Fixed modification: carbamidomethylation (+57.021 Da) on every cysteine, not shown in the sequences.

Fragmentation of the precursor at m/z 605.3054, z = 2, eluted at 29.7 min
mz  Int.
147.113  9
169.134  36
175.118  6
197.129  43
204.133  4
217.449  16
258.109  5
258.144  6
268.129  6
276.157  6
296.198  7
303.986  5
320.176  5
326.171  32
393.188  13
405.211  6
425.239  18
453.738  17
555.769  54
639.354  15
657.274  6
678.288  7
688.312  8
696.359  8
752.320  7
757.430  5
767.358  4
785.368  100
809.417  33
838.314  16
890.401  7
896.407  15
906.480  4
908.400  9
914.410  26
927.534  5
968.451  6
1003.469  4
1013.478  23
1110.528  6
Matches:
* VPVEPPEGEEK [very strong, 99%]
Modifications: none | Elemental formula: C53H84N12O20 | Mass error: +3.1 ppm | Explained intensity: 67% | Backbone bonds with an ion: 7 of 10 | Source protein: Chromodomain-helicase-DNA-binding protein 4 (CHD4, F1N3F6) | Neutral mass: 1208.596 Da
Annotated peaks: y(1) 147.113, y(2) 276.157, y(6) 688.312, y(7) 785.368, y(7)^2+ 393.188, y(8) 914.410, y(9) 1013.478, y(10) 1110.528, y(10)^2+ 555.769, b(2) 197.129, b(3) 296.198, b(4) 425.239, y(2)-H2O 258.144, y(7)-H2O 767.358, y(8)-H2O 896.407, a(2) 169.134, int PVE 326.171

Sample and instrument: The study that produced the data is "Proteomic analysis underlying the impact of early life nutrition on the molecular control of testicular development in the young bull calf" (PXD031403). The sample under study is from Bos taurus. Sample details: material: testes parenchyma. The sample was digested using trypsin. Data were collected with HCD fragmentation on Q Exactive.